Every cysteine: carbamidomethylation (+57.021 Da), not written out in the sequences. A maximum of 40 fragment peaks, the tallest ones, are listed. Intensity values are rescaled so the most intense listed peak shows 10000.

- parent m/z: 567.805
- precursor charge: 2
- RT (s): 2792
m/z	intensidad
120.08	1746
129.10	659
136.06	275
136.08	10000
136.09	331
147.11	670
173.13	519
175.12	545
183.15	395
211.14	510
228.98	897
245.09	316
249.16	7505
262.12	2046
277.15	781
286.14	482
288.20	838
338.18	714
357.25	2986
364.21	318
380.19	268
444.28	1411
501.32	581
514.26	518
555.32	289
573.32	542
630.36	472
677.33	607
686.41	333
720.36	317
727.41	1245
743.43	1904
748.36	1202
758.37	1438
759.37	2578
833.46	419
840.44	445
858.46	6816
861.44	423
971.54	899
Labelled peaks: 147.11 -> y(1); 357.25 -> y(3); 444.28 -> y(4); 573.32 -> y(5); 686.41 -> y(6); 743.43 -> y(7); 858.46 -> y(8); 971.54 -> y(9); 277.15 -> b(2); 129.10 -> y(1)-H2O; 555.32 -> y(5)-H2O; 840.44 -> y(8)-H2O; 249.16 -> a(2); 183.15 -> internal PL-CO; 211.14 -> internal PL; 286.14 -> internal IDG; 136.08 -> Imm-Y
ID: YIDGLESPLK
How sure: high
Modifications: none | Elemental formula: C52H83N11O17 | Explained intensity: 66% | Bonds covered: 8 of 9 | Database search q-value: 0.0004

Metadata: Protease for the digest: trypsin. Mass spectrometer: Orbitrap Exploris 480. Fragmentation method: HCD.